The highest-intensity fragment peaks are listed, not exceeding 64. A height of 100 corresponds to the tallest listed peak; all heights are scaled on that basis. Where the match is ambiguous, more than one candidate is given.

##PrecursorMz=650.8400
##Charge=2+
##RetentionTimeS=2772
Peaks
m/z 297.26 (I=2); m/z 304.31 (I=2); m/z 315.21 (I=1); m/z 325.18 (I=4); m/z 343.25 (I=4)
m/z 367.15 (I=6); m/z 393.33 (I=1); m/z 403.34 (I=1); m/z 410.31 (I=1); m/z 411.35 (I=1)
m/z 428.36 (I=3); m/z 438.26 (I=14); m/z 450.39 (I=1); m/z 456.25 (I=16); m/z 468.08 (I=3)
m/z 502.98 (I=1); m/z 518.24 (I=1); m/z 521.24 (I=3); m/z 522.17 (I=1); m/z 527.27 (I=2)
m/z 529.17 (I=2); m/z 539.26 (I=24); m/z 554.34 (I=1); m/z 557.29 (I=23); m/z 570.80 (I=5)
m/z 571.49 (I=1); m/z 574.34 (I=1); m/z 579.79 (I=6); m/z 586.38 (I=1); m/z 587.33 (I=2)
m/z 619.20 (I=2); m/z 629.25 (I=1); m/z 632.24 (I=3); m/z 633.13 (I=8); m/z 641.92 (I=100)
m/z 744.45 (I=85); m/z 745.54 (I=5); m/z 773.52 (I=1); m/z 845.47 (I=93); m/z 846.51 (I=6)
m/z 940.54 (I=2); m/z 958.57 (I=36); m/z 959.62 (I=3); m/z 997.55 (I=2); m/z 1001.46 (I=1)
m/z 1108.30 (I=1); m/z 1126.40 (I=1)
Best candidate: AASILTPEDVER [99%]
Modified residues: none; Calculated mass: 1299.6670 Da; Intensity explained: 89%; Bonds covered: 5 of 11; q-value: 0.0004; Protein match: Corrinoid adenosyltransferase (BT_2760, Q8A443); Residues: 85-96; Species: Bacteroides thetaiotaomicron; Stretches of unproven order: S3-I4, P7-V10, E11-R12
Annotation: b4-H2O (325.18); b4 (343.25); a5 (428.36); b5-H2O (438.26); b5 (456.25); b6-H2O (539.26); b6 (557.29); y10-H2O^2 (570.80); y10^2 (579.79); parent-H2O^2 (641.92); y6 (744.45); y6 13C (745.54); y7 (845.47); y7 13C (846.51); y8-H2O (940.54); y8 (958.57); y8 13C (959.62); b10 (997.55)

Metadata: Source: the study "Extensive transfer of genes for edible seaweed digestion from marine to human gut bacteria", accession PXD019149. The analysed material came from Bacteroides thetaiotaomicron. Sample details: strain: 3731. The protein sample was treated with trypsin for digestion. The instrument was LTQ Orbitrap Classic, and the fragmentation method was CID. Fragment tolerance: 0.5 m/z.